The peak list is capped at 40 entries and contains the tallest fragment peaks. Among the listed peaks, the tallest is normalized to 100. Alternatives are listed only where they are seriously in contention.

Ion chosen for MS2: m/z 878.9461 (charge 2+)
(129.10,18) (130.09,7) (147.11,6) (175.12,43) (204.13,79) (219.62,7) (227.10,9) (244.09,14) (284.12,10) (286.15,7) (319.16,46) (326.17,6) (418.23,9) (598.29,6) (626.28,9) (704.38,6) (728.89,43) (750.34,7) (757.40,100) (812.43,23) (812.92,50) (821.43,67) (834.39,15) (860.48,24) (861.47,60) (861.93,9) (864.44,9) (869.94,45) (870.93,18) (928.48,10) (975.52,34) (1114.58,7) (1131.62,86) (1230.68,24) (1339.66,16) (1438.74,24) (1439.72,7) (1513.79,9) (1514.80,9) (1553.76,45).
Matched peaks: y1 +K (147.11), y2 +G (204.13), y3 +D (319.16), y4 +V (418.23), y9 (975.52), y11 +GV (1131.62), y12 +V (1230.68), y14^2+ +PE (728.89), y15 +G (1513.79), y15^2+ (757.40), y16^2+ +Q (821.43), b2 +DQ (244.09), b6 (626.28), b13 (1339.66), b14 +V (1438.74), b15 +D (1553.76), y1-H2O (129.10), y1-NH3 (130.09), y11-NH3 (1114.58), y16-H2O^2+ (812.43), y16-NH3^2+ (812.92), a6 (598.29), precursor-H2O^2+ (869.94), int(PE) (227.10), int(GPE) (284.12), int(PEV) (326.17), y15 iso1 (1514.80)
Putative peptide: DQGPEVGVSNRSLVDGK
Confidence: almost certain
Modifications: none; Formula: C72H121N23O28; Precursor mass error: +1.4 ppm; Matched intensity: 78%; Organism: Mus musculus; Precursor neutral mass: 1755.878 Da; Order not shown by the fragments: P4-E5, G7-V8, S9-L13

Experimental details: Sample source (organism): Mus musculus. Experimental condition: material: primary hepatocytes; genotype: liver-specific Cluh knockout. Digestion enzyme: trypsin. Fragmentation by HCD; spectra measured on Q Exactive.